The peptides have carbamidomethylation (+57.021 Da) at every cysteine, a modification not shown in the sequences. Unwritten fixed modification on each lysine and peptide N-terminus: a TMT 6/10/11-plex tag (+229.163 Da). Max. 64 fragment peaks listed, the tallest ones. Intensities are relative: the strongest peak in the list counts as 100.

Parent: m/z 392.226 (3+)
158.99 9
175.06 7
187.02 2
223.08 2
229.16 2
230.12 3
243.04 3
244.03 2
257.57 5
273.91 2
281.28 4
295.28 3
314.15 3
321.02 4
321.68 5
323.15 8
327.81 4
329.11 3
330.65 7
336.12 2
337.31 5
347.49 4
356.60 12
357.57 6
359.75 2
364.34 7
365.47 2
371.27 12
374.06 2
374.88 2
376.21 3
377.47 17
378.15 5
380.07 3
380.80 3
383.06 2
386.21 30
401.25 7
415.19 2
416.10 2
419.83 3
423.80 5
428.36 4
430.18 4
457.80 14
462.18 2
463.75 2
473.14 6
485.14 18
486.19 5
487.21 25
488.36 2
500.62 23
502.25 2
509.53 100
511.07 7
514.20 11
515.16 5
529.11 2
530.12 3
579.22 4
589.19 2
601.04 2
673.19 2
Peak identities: 175.06: y1 +R, 502.25: y4 +GNR, 487.21: b3 +VTG, 500.62: b7^2, 356.60: b5-H2O^2, 386.21: precursor-H2O^3, 158.99: immonium W, 488.36: b3 13C
ID: VTGWGNRR [95%]
Formula: C48[13C]4H84N17[15N]O13
Matched intensity: 24%
Measured neutral mass: 1173.656 Da
Order not fixed by the main ion series: V1-G3, G5-R7

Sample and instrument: The sample analysed here came from Mus musculus. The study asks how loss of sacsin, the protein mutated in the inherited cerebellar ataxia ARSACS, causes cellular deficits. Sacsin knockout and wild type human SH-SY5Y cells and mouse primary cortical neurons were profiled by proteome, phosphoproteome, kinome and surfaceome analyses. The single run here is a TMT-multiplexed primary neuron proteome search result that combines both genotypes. Protein digestion was performed with trypsin. The method of fragmentation was CID. MS2 resolution: low (0.5 m/z tolerance).